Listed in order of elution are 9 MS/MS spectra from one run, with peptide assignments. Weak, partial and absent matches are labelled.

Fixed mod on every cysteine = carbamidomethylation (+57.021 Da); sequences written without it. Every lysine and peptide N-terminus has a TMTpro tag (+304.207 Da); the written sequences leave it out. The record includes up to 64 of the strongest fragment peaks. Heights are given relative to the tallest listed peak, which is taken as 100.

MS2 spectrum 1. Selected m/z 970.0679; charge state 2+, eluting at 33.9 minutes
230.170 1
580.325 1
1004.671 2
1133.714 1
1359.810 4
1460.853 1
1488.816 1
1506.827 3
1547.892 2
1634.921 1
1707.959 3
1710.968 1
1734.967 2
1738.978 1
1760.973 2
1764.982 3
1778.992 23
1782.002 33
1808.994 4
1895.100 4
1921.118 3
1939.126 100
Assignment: SSTPEEVKK and a sodium ion in place of a proton (+21.982 Da), position not fixed by the fragments
Confidence in the match: 40%
Precursor neutral mass: 1938.121 Da
Assigned peaks: 1939.126 is prec; 1359.810 is y6; 1547.892 is y8; 1133.714 is y4; 1460.853 is y7; 580.325 is b3; 1488.816 is b8

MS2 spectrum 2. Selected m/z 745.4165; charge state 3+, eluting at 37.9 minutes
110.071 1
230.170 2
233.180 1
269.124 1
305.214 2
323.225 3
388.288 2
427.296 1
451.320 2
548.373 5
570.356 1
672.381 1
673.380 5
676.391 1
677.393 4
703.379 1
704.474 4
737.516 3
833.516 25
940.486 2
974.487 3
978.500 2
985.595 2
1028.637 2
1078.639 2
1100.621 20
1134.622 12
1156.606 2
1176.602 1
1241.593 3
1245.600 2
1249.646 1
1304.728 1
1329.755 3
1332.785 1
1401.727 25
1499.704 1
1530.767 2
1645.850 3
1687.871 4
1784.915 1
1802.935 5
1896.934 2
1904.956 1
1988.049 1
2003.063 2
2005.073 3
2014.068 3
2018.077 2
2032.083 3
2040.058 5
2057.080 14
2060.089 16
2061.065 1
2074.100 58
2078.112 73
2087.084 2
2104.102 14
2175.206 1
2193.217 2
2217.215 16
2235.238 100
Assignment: KPEDWDERPK plus a sodium ion in place of a proton (+21.982 Da), site not determined
Confidence in the match: 90%
Precursor neutral mass: 2233.228 Da
Assigned peaks: 833.516 is y4; 1401.727 is b6; 1100.621 is b4; 1134.622 is y6; 548.373 is y2; 704.474 is y3; 737.516 is b1; 305.214 is tag ion; 985.595 is b3; 1530.767 is b7; 451.320 is y1; 1249.646 is y7

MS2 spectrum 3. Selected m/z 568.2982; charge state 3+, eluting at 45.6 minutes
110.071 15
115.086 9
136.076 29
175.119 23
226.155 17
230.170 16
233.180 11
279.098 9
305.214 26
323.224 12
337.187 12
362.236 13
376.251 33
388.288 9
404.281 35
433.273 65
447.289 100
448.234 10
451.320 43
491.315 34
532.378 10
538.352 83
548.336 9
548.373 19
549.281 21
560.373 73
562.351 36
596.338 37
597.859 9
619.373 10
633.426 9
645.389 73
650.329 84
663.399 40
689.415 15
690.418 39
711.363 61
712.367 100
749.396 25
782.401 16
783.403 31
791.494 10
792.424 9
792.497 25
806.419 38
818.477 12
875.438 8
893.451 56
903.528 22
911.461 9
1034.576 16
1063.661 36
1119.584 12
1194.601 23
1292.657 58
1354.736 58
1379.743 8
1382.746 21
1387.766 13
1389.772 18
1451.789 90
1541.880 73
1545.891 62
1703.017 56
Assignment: VSATM(ox)SGVTTCLR
Confidence in the match: 99%
Mods: oxidation on M5; Theoretical neutral mass: 1701.8714 Da; Precursor neutral mass: 1701.873 Da; Order taken from the database: C11-L12
Assigned peaks: 650.329 is y5; 645.389 is b4-18; 893.451 is y8; 663.399 is b4; 806.419 is y7; 562.351 is b3; 404.281 is b1; 491.315 is b2; 305.214 is tag ion; 749.396 is y6; 175.119 is y1; 549.281 is y4; 448.234 is y3; 792.424 is b5-18; 875.438 is y8-18

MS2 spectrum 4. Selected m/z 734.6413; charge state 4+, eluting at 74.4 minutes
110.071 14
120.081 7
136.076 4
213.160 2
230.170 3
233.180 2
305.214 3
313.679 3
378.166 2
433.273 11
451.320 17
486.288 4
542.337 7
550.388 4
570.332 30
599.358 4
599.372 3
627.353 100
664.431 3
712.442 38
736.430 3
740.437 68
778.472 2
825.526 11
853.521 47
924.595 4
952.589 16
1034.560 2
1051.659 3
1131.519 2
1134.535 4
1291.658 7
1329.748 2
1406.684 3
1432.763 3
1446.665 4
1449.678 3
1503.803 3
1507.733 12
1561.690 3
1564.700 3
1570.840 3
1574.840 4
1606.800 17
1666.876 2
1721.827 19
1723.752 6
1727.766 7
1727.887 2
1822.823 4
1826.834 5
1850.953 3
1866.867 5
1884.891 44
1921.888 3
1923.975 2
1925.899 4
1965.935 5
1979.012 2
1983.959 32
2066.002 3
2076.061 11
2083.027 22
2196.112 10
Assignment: GAHGIIVVYDVTDQESFNNVK and a sodium ion in place of a proton (+21.982 Da), position not fixed by the fragments
Confidence in the match: 90%
Precursor neutral mass: 2934.536 Da
Assigned peaks: 627.353 is b4; 740.437 is b5; 853.521 is b6; 1884.891 is y13; 712.442 is a5; 1983.959 is y14; 570.332 is b3; 2083.027 is y15; 1721.827 is y12; 451.320 is y1; 1606.800 is y11; 952.589 is b7; 110.071 is immonium H; 1507.733 is y10; 825.526 is a6; 433.273 is b2; 2196.112 is y16; 542.337 is a3; 120.081 is immonium F; 1866.867 is y13-18; 1965.935 is y14-18; 599.358 is a4; 136.076 is immonium Y; 550.388 is y2; 924.595 is a7; 1051.659 is b8; 2066.002 is y15-17; 1406.684 is y9; 305.214 is tag ion; 664.431 is y3; 1666.876 is b13; 1923.975 is b15; 1329.748 is b10; 778.472 is y4; 378.166 is int. VYD; 213.160 is int. IV

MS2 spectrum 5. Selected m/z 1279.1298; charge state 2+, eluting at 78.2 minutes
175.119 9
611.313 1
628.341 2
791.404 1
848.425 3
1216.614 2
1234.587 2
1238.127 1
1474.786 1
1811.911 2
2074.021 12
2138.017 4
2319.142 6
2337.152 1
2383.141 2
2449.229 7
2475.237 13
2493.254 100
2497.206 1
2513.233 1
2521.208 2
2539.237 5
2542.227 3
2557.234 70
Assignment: DLYANTVLSGGTTM(ox)YPGIADR with a sodium ion in place of a proton (+21.982 Da) (unlocalised)
Confidence in the match: 40%
Precursor neutral mass: 2556.245 Da
Assigned peaks: 175.119 is y1; 2319.142 is b20-64; 628.341 is y6; 2383.141 is b20; 791.404 is y7; 611.313 is y6-17

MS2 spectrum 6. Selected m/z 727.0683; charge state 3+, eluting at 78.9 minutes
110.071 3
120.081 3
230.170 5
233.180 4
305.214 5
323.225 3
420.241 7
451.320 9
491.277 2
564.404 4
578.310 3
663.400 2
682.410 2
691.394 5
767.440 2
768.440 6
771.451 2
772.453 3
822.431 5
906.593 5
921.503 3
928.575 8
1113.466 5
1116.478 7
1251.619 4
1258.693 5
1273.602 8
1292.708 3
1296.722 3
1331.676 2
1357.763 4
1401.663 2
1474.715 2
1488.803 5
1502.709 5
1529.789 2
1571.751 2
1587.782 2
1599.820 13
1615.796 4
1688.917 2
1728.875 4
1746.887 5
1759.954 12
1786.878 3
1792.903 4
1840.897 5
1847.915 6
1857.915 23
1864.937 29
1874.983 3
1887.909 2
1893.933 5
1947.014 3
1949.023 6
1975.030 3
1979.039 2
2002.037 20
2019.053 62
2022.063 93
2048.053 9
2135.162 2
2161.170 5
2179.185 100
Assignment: DASLMVTNDGATILK with a sodium ion in place of a proton (+21.982 Da); the site is not settled
Confidence in the match: 90%
Precursor neutral mass: 2178.183 Da
Assigned peaks: 2179.185 is prec; 1759.954 is y14; 451.320 is y1; 1273.602 is b9; 420.241 is b1; 822.431 is b5; 1258.693 is y9; 691.394 is b4; 906.593 is y6; 1502.709 is b12; 1488.803 is y11; 305.214 is tag ion; 1728.875 is b14; 564.404 is y2; 1615.796 is b13; 1357.763 is y10; 578.310 is b3; 921.503 is b6; 1688.917 is y13; 663.400 is a4; 1474.715 is a12; 491.277 is b2; 1401.663 is b11

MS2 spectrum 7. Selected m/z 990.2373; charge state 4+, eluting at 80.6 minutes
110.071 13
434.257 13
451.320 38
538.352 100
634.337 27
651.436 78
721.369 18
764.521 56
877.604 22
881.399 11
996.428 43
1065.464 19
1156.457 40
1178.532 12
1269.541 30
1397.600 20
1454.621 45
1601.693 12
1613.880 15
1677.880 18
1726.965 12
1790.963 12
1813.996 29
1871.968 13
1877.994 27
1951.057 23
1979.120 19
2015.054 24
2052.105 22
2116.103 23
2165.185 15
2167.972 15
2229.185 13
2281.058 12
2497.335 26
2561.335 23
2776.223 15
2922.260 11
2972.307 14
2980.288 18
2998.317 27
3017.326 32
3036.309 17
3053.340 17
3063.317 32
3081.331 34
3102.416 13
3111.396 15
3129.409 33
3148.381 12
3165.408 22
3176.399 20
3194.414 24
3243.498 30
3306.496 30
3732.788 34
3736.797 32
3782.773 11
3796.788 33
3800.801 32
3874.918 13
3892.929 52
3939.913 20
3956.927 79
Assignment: none found
Precursor neutral mass: 3956.920 Da

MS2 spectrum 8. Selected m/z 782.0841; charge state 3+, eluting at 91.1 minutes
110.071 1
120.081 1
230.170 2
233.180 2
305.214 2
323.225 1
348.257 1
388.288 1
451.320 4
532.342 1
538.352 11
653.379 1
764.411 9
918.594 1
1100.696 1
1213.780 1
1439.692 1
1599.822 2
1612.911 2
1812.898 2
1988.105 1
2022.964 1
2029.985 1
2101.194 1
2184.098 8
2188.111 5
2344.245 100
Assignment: NLPIYSEEIVDMYK with a sodium ion in place of a proton (+21.982 Da) (unlocalised)
Confidence in the match: 40%
Precursor neutral mass: 2343.230 Da
Assigned peaks: 2344.245 is prec; 451.320 is y1; 1599.822 is b11; 305.214 is tag ion; 1812.898 is y12; 1439.692 is y9; 532.342 is b2

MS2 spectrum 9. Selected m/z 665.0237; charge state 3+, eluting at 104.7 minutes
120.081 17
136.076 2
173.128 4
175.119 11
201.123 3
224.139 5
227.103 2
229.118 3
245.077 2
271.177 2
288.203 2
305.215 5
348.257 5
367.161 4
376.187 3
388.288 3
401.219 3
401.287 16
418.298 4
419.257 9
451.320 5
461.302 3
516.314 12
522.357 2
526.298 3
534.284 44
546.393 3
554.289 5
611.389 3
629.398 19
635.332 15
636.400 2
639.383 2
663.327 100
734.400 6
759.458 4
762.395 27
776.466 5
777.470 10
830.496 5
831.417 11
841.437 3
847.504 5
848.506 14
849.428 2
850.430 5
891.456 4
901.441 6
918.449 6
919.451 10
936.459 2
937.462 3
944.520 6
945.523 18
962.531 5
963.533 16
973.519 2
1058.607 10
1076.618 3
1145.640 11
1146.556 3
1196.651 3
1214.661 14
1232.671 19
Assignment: unidentified
Precursor neutral mass: 1992.049 Da

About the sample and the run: Taxonomy: Rattus norvegicus. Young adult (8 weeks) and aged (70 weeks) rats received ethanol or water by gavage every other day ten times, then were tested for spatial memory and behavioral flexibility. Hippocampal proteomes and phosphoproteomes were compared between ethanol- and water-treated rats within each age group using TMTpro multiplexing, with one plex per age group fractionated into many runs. Experimental condition: material: hippocampus; time: aged (70 weeks old at start); tmt mix: ethanol gavage and water gavage rats; fraction: 2. The protein sample was treated with trypsin for digestion. Mass spectrometer used: Q Exactive HF.